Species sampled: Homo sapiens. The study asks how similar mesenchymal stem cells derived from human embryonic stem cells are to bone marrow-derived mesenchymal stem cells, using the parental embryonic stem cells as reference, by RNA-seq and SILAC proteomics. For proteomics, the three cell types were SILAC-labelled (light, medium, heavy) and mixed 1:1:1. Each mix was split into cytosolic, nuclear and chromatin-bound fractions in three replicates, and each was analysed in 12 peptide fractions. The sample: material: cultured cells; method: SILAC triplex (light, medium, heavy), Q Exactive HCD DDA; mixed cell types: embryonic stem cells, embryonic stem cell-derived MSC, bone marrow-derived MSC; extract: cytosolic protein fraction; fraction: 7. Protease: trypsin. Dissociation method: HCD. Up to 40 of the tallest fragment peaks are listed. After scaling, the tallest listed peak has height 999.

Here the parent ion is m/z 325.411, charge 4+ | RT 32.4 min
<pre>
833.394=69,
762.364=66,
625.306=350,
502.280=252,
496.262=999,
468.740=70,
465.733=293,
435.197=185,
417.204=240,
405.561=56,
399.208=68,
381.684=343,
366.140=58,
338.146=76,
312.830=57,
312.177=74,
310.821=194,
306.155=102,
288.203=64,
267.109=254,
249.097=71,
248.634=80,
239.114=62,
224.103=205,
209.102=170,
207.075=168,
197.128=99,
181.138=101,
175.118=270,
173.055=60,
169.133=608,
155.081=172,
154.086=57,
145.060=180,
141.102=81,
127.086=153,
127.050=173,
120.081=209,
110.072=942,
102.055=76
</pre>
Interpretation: DGPVPAHEPSHR (99%)
Modified residues: none
Calculated mass: 1297.6163 Da
Intensity explained: 83%
Protein: Coiled-coil domain-containing protein 9 (CCDC9, Q9Y3X0)
Residues: 304-315
Species: Homo sapiens
Observed mass: 1297.615 Da
Marked peaks:
immonium E: 102.055
immonium H: 110.072
int(GP-CO): 127.086
a_2: 145.060
int(GP): 155.081
int(PV-CO): 169.133
b_2: 173.055
y_1: 175.118
int(PV): 197.128
int(AH): 209.102
int(HE-CO): 239.114
y_4^2+: 248.634
int(HE-H2O): 249.097
int(HE): 267.109
int(PAH): 306.155
y_8^3+: 310.821
y_2: 312.177
int(AHE): 338.146
y_6^2+: 381.684
y_3: 399.208
y_7^2+: 417.204
int(PAHE): 435.197
y_8^2+: 465.733
y_4: 496.262
int(PVPAH): 502.280
y_5: 625.306
y_6: 762.364
y_7: 833.394